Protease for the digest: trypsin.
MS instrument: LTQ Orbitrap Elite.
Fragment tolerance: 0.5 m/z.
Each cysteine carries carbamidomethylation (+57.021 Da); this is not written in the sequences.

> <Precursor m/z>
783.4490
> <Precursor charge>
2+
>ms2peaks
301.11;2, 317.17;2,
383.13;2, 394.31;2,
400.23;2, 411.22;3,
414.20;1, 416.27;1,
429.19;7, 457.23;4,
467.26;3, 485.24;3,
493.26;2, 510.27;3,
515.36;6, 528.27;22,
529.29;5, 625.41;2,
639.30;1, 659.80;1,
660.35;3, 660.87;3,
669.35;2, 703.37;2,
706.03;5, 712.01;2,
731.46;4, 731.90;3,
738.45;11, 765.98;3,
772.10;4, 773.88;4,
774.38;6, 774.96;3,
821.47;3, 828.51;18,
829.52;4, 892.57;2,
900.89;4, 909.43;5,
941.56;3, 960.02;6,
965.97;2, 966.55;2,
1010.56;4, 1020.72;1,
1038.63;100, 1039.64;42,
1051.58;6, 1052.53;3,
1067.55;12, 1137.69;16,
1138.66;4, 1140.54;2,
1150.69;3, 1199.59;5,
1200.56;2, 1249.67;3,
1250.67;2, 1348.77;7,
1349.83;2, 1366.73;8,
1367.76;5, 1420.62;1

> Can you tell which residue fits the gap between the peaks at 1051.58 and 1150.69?
The gap amounts to 99.11; the matching residue is valine (V) at residue mass 99.07.

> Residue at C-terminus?
Residue: lysine (K).

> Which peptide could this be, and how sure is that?
AKGGDVPLPTDVVVAK
How sure: 0.99
Competing matches: nothing close

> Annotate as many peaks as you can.
411.22: b5-H2O
416.27: y4
429.19: b5
510.27: b6-H2O
515.36: y5
528.27: b6
529.29: b6 13C
625.41: b7
731.46: y7
738.45: b8
828.51: y8
829.52: y8 13C
941.56: y9
1038.63: y10
1039.64: y10 13C
1051.58: b11
1052.53: b11 13C
1137.69: y11
1138.66: y11 13C
1150.69: b12
1249.67: b13
1250.67: b13 13C
1366.73: y14
1367.76: y14 13C